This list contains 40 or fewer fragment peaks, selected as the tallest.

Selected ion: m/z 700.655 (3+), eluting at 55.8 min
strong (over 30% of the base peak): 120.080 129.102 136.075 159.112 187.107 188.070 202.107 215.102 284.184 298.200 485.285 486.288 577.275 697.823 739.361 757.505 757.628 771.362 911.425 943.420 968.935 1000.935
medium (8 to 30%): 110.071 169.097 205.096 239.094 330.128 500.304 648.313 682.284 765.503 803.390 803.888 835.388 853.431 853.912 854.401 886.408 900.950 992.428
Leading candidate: VDDTQFVRFDNDAASPRM[Oxidation] - 0.99
Modifications: oxidation on M18 | Formula: C88H134N26O32S | Calculated monoisotopic mass: 2098.9378 Da | Intensity explained: 38% | Backbone bonds with an ion: 8 of 17 | Protein's organism: Homo sapiens | Stretches of unproven order: V7-D12, A14-M18
Identified fragments: 577.275 -> y5, 648.313 -> y6, 697.823 -> y12(2+), 771.362 -> y13(2+), 835.388 -> y14(2+), 943.420 -> y16(2+), 1000.935 -> y17(2+), 215.102 -> b2, 330.128 -> b3, 739.361 -> y13-64(2+), 803.390 -> y14-64(2+), 911.425 -> y16-64(2+), 968.935 -> y17-64(2+), 187.107 -> a2, 120.080 -> imm(F), 803.888 -> y14-64(2+)+i

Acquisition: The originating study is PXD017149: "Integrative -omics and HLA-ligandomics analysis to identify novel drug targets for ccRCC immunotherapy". Sample source (organism): Homo sapiens. Sample details: material: tumor tissue; clinical group: clear cell renal cell carcinoma; extract: HLA class II peptides (Tü39 and L243 immunoprecipitation). The workflow contained no protease digestion step. For these measurements the instrument was LTQ Orbitrap and fragmentation was done by HCD.